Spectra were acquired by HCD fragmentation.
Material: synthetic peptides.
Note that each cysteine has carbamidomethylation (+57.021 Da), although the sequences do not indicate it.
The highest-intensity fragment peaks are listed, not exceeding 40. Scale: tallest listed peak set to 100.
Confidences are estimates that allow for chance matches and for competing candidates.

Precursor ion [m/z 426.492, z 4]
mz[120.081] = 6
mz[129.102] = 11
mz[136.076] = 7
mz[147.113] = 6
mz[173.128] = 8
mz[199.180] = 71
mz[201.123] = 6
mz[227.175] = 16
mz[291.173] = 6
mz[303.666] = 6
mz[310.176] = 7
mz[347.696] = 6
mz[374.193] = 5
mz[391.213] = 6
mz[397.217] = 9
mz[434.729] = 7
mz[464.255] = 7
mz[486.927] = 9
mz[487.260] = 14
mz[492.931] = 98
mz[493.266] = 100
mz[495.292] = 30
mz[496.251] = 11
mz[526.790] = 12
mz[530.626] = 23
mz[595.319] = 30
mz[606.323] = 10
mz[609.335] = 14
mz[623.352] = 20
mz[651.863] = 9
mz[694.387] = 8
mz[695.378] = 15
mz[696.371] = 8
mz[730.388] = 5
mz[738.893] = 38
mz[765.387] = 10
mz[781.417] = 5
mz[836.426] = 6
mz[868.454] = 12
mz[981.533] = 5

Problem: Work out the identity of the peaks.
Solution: y1 147.11 | y2 310.18 | y4 495.29 | y5 623.35 | y6 694.39 | y6 2+ 347.70 | y7 781.42 | y7 2+ 391.21 | y8 868.45 | y8 2+ 434.73 | y9 981.53 | y10 2+ 526.79 | y11 2+ 595.32 | y11 3+ 397.22 | y12 2+ 651.86 | y13 2+ 695.38 | y14 2+ 738.89 | y14 3+ 492.93 | y15 3+ 530.63 | b2 227.18 | y1-H2O 129.10 | y5-NH3 606.32 | y5-NH3 2+ 303.67 | a2 199.18 | int(IS-CO) 173.13 | int(IS) 201.12 | imm(Y) 136.08 | y14 3+ M+1 493.27

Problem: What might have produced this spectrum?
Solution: IISSIHAISSAQGKYK - confident, 99%

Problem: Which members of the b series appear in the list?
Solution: b2.

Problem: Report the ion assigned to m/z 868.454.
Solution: m/z 868.454 is due to y8, that is, the last 8 residues (SSAQGKYK), charge 1+.

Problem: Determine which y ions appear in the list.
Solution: y1, y2, y4, y5, y6, y7, y8, y9, y10, y11, y12, y13, y14 and y15.